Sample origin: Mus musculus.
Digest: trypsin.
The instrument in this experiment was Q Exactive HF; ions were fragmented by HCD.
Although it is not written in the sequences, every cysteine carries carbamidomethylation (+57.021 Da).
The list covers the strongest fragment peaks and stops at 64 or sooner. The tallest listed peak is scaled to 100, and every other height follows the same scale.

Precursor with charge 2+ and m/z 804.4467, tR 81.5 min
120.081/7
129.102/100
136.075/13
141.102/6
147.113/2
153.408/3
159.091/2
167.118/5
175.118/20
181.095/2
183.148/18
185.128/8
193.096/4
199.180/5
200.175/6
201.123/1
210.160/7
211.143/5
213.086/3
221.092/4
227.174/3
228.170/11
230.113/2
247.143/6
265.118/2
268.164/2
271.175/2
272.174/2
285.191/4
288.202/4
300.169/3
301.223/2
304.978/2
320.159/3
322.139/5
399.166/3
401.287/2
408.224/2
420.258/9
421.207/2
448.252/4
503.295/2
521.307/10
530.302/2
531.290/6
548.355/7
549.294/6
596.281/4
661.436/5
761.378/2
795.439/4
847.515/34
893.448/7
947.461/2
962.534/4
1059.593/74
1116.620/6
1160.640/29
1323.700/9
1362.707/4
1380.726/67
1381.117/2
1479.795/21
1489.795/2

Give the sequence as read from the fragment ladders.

With m/z 804.4467 and charge 2+, the precursor has a neutral mass of 1606.879 Da.

y series, C-terminal residue first, counted from water plus a proton (19.018):
y1 175.118: +156.100 = R
y2 288.202: +113.084 = L/I
y3 401.287: +113.085 = L/I
y4 548.355: +147.068 = F
y5 661.436: +113.081 = L/I
y6 847.515: +186.079 = W
y7 962.534: +115.019 = D
y8 1059.593: +97.059 = P
y9 1160.640: +101.047 = T
y10 1323.700: +163.060 = Y
y11 1380.726: +57.026 = G
y12 1479.795: +99.069 = V
Remaining mass between the last y ion and MH+: 128.09 = K

Reading the b ions from the N-terminus, with a proton (1.007) as the start:
b2 228.170: +227.163 = a gap, perhaps K + V
b3 285.191: +57.021 = G
b4 448.252: +163.061 = Y
b 761.378: +313.126 = an unread stretch
b 947.461: +186.083 = W

We match the spectrum to KVGYTPDWIFLLR, calculated mass 1606.887 Da. The steps do not tell L from I, so the letters chosen there are not shown by the ladders.

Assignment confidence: secure, 99%
Marked peaks:
* 175.118 = y1 +R
* 288.202 = y2 +L
* 401.287 = y3 +L
* 548.355 = y4 +F
* 661.436 = y5 +I
* 847.515 = y6 +W
* 962.534 = y7 +D
* 1059.593 = y8 +P
* 530.302 = y8^2
* 1160.640 = y9 +T
* 1323.700 = y10 +Y
* 1380.726 = y11 +G
* 1479.795 = y12 +V
* 228.170 = b2 +KV
* 285.191 = b3 +G
* 448.252 = b4 +Y
* 761.378 = b7 +TPD
* 947.461 = b8 +W
* 271.175 = y2-NH3
* 1362.707 = y11-H2O
* 210.160 = b2-H2O
* 211.143 = b2-NH3
* 268.164 = b3-NH3
* 531.290 = b5-H2O
* 200.175 = a2
* 420.258 = a4
* 795.439 = precursor-H2O^2
* 193.096 = internal GY-CO
* 199.180 = internal LL-CO
* 213.086 = internal PD
* 221.092 = internal GY
* 227.174 = internal LL
* 265.118 = internal YT
* 272.174 = internal WI-CO
* 300.169 = internal WI
* 320.159 = internal VGY
* 322.139 = internal GYT
* 399.166 = internal PDW
* 421.207 = internal VGYT
* 120.081 = immonium F
* 136.075 = immonium Y
* 159.091 = immonium W